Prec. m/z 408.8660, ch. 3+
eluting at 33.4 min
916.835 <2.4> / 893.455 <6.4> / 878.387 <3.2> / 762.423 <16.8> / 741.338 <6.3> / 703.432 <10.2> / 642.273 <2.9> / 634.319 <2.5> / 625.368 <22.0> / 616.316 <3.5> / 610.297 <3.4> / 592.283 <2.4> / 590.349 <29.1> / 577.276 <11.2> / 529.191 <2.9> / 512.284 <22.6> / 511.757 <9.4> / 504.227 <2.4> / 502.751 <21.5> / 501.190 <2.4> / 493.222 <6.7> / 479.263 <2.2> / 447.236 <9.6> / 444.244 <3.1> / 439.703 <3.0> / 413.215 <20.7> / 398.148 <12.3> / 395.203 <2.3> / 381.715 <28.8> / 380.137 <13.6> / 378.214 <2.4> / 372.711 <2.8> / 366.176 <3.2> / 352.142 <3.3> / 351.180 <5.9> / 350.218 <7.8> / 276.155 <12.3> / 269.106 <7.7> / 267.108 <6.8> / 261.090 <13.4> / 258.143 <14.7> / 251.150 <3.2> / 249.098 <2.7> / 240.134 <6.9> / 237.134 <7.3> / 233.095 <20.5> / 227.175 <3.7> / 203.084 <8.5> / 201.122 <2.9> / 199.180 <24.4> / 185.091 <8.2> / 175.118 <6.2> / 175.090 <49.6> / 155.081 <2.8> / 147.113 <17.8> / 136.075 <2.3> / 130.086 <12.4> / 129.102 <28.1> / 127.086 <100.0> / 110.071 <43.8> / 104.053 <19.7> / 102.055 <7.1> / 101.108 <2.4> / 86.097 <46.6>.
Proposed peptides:
1) AMEMHIVHEK (very high, 99%)
Modifications: none
Monoisotopic mass: 1223.5791 Da
Matched intensity: 68%
Backbone bonds with an ion: 9 of 9
Protein: Carbonic anhydrase 4 (CA4, P22748)
Residues: 136-145
Organism: Homo sapiens
Assigned peaks: 86.10 (imm L/I); 101.11 (imm K); 102.06 (imm E); 104.05 (imm M); 110.07 (imm H); 129.10 (y1-H2O); 130.09 (y1-NH3); 147.11 (y1); 175.09 (a2); 203.08 (b2); 233.10 (int ME-CO); 237.13 (int VH); 249.10 (int HE-H2O); 251.15 (int HI); 258.14 (y2-H2O); 261.09 (int ME); 267.11 (int HE); 269.11 (int MH); 276.16 (y2); 350.22 (int HIV); 366.18 (int VHE); 372.71 (y6-H2O++); 380.14 (int EMH-H2O); 381.72 (y6++); 395.20 (y3-H2O); 398.15 (int EMH); 413.22 (y3); 447.24 (y7++); 479.26 (int IVHE); 502.75 (y8-H2O++); 511.76 (y8++); 512.28 (y4); 529.19 (int MEMH); 577.28 (y9++); 625.37 (y5); 762.42 (y6); 893.46 (y7)

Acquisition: Species of origin: Homo sapiens. Experimental condition: material: lung tissue; clinical group: adjacent non-malignant lung tissue; method: nanoLC-MS/MS, Q Exactive Plus, data-dependent, label-free. Fragmentation = HCD.